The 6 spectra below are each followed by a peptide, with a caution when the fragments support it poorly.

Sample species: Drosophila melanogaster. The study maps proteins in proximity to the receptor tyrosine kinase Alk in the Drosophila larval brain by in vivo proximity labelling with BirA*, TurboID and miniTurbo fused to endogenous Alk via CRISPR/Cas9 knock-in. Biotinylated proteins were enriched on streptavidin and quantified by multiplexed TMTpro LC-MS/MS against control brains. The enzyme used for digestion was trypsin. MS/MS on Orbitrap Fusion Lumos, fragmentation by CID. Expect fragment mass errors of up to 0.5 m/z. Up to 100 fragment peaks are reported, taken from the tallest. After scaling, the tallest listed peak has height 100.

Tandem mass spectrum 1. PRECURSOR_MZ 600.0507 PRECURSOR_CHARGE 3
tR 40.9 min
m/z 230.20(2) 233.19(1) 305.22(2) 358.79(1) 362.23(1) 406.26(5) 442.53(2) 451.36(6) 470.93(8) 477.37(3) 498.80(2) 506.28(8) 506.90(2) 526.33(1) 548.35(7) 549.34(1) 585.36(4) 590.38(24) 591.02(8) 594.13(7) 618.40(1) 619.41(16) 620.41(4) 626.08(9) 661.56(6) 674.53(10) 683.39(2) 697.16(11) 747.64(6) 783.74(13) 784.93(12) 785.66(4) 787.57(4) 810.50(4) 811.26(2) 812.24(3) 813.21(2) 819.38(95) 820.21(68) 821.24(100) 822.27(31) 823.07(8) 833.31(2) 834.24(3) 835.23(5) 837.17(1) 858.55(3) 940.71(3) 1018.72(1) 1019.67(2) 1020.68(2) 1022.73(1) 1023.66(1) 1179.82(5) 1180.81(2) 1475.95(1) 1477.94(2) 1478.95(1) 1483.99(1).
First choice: [+304.2071]-TAAAPAAGK[+304.2071]K[+304.2071] 99%
Peaks accounted for: {"451.36": "y1", "442.53": "y2²⁺", "940.71": "y3", "470.93": "y3²⁺", "506.28": "y4²⁺", "1179.82": "y6", "590.38": "y6²⁺", "626.08": "y7²⁺", "661.56": "y8²⁺", "697.16": "y9²⁺", "406.26": "b1", "477.37": "b2", "548.35": "b3", "619.41": "b4", "787.57": "b6", "858.55": "b7", "674.53": "b9²⁺", "594.13": "parent-H2O³⁺", "549.34": "b3 isotope", "620.41": "b4 isotope", "1180.81": "y6 isotope"}

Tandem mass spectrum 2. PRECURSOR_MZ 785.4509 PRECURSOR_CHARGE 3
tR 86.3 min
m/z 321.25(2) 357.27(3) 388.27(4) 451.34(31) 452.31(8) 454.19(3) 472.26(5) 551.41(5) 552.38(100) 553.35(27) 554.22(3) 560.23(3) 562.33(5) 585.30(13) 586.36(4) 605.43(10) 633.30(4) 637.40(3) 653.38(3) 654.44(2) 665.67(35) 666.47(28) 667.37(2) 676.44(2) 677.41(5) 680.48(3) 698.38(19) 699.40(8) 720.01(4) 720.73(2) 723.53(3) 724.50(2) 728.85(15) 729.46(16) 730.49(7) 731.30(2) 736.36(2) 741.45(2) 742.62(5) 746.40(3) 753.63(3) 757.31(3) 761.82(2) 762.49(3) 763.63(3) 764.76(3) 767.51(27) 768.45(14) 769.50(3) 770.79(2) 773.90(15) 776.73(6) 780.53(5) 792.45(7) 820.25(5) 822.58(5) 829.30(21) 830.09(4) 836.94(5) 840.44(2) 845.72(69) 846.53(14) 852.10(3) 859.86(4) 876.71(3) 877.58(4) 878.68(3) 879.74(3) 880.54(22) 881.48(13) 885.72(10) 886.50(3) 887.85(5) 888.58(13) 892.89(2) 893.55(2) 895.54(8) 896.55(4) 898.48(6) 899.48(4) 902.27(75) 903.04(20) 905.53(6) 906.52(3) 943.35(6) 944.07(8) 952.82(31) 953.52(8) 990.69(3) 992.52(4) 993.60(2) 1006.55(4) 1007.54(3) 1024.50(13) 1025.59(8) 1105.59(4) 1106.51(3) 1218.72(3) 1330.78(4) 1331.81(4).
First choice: [+42.0106]-SGGLDILSLK[+304.2071]EDDITK[+304.2071] 95%
Peaks accounted for: {"451.34": "y1", "552.38": "y2", "780.53": "y4", "895.54": "y5", "1024.50": "y6", "728.85": "y7²⁺", "829.30": "y9²⁺", "885.72": "y10²⁺", "357.27": "b4", "472.26": "b5", "585.30": "b6", "698.38": "b7", "898.48": "b9", "1330.78": "b10", "845.72": "b13²⁺", "902.27": "b14²⁺", "952.82": "b15²⁺", "762.49": "y4-H2O", "1006.55": "y6-H2O", "454.19": "b5-H2O", "880.54": "b9-H2O", "665.67": "b10²⁺ or y3", "452.31": "y1 isotope", "553.35": "y2 isotope", "586.36": "b6 isotope", "699.40": "b7 isotope", "881.48": "b9-H2O isotope", "896.55": "y5 isotope", "899.48": "b9 isotope", "1025.59": "y6 isotope"}

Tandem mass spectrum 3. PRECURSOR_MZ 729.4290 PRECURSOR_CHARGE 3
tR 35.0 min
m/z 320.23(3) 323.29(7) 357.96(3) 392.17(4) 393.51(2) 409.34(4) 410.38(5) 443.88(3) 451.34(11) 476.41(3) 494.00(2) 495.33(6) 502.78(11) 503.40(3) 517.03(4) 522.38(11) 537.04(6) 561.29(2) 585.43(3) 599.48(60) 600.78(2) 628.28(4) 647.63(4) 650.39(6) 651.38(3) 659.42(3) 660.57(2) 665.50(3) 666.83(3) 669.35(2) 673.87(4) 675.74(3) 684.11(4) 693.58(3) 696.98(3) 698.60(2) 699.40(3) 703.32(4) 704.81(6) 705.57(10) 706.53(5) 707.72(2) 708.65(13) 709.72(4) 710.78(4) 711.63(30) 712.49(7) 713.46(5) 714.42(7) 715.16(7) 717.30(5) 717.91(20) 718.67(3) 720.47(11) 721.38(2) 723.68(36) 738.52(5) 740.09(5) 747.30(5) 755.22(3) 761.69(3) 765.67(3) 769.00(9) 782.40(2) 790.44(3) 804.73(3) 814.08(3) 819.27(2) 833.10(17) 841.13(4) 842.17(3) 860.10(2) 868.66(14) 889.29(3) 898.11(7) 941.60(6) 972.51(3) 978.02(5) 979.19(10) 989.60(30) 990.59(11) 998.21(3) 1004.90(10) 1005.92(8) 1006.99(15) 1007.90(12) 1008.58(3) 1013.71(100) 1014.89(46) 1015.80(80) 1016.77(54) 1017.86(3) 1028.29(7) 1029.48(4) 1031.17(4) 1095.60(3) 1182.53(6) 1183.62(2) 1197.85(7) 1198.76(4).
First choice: [+304.2071]-SNTTGK[+304.2071]PNQQAK[+304.2071] 99%
Peaks accounted for: {"451.34": "y1", "522.38": "y2", "650.39": "y3", "989.60": "y6", "711.63": "y7²⁺", "392.17": "b1", "708.65": "b4", "1197.85": "b6", "599.48": "b6²⁺", "769.00": "b9²⁺", "833.10": "b10²⁺", "868.66": "b11²⁺", "723.68": "parent-H2O³⁺", "651.38": "y3 isotope", "709.72": "b4 isotope", "990.59": "y6 isotope", "1198.76": "b6 isotope"}

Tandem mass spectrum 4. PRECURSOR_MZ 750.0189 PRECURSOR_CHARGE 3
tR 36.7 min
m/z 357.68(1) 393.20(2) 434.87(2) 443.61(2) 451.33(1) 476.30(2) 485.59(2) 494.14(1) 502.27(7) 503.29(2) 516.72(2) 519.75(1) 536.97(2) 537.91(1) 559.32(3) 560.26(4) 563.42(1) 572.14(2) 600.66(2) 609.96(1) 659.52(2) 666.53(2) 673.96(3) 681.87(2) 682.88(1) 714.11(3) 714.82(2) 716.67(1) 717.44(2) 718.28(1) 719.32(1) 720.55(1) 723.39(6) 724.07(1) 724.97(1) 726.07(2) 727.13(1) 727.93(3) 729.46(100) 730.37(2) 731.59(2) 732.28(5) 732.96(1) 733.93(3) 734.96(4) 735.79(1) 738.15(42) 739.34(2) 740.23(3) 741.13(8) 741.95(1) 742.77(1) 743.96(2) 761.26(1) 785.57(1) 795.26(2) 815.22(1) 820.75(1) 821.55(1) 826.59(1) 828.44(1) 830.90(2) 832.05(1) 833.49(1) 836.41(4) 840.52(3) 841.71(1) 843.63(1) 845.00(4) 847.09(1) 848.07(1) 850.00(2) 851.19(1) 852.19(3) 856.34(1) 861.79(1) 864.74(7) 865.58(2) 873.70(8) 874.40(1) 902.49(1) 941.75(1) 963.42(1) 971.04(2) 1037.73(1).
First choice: unassigned

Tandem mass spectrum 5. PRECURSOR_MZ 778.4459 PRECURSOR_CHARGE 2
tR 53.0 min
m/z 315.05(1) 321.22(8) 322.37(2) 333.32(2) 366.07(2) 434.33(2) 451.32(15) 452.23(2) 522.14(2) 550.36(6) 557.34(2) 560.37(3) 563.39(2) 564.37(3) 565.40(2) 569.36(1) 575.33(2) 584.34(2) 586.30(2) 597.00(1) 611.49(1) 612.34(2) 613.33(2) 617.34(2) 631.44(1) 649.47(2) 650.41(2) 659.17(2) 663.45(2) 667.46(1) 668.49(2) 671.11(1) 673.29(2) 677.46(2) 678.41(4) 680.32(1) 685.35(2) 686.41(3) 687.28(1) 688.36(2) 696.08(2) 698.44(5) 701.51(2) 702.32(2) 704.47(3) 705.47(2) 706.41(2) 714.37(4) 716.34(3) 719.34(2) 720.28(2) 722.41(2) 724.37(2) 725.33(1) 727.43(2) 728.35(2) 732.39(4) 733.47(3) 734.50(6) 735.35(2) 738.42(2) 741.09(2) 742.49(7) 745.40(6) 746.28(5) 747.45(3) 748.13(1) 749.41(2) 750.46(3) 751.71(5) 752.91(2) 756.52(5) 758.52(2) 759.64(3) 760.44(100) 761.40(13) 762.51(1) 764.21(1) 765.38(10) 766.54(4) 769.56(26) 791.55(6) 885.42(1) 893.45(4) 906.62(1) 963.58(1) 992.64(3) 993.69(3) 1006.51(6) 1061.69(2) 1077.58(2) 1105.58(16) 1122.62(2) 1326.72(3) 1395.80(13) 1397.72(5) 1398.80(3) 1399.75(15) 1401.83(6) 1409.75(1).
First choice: [+304.2071]-EESDQLVK[+304.2071] 95%
Peaks accounted for: {"451.32": "y1", "550.36": "y2", "791.55": "y4", "1122.62": "y7", "650.41": "b3", "765.38": "b4", "893.45": "b5", "1006.51": "b6", "1105.58": "b7", "769.56": "parent-H2O²⁺", "452.23": "y1 isotope", "766.54": "b4 isotope"}

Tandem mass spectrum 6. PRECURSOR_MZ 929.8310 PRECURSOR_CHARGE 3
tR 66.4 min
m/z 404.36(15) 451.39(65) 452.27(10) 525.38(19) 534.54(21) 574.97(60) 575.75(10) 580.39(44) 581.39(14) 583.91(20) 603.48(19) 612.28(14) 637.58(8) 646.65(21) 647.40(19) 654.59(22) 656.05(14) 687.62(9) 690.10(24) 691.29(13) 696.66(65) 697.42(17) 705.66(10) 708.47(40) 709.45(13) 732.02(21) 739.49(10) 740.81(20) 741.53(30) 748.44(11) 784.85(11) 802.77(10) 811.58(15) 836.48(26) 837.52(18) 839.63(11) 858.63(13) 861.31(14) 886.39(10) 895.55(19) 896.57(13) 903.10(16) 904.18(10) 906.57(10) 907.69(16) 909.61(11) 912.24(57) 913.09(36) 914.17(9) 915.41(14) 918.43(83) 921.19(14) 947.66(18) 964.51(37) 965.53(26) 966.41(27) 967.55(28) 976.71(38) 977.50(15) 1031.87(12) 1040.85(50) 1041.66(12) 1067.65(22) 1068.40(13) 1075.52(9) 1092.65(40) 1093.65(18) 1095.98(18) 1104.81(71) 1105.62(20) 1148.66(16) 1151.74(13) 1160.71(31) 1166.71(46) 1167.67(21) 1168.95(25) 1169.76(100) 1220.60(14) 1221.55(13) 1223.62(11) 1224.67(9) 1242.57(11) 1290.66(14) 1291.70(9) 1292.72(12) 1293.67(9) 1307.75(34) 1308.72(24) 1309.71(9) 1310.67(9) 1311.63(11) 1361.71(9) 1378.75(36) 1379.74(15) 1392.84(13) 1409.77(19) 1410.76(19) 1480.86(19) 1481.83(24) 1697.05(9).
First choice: [+304.2071]-VAESGFATVGSVASQQQQQEK[+304.2071] 99%
Peaks accounted for: {"451.39": "y1", "580.39": "y2", "708.47": "y3", "836.48": "y4", "964.51": "y5", "1092.65": "y6", "1220.60": "y7", "1307.75": "y8", "654.59": "y8²⁺", "1378.75": "y9", "690.10": "y9²⁺", "739.49": "y10²⁺", "811.58": "y12²⁺", "861.31": "y13²⁺", "404.36": "b1", "748.44": "b5", "895.55": "b6", "1067.65": "b8", "1166.71": "b9", "1223.62": "b10", "612.28": "b10²⁺", "1310.67": "b11", "656.05": "b11²⁺", "1409.77": "b12", "705.66": "b12²⁺", "1480.86": "b13", "976.71": "b17²⁺", "1040.85": "b18²⁺", "1104.81": "b19²⁺", "1290.66": "y8-NH3", "1361.71": "y9-NH3", "603.48": "b10-H2O²⁺", "1292.72": "b11-H2O", "696.66": "b12-H2O²⁺", "839.63": "b15-H2O²⁺", "967.55": "b17-H2O²⁺", "452.27": "y1 isotope", "581.39": "y2 isotope", "709.45": "y3 isotope", "837.52": "y4 isotope", "896.57": "b6 isotope", "965.53": "y5 isotope", "1093.65": "y6 isotope", "1167.67": "b9 isotope", "1221.55": "y7 isotope", "1224.67": "b10 isotope", "1291.70": "y8-NH3 isotope", "1293.67": "b11-H2O isotope", "1308.72": "y8 isotope", "1379.74": "y9 isotope", "1410.76": "b12 isotope"}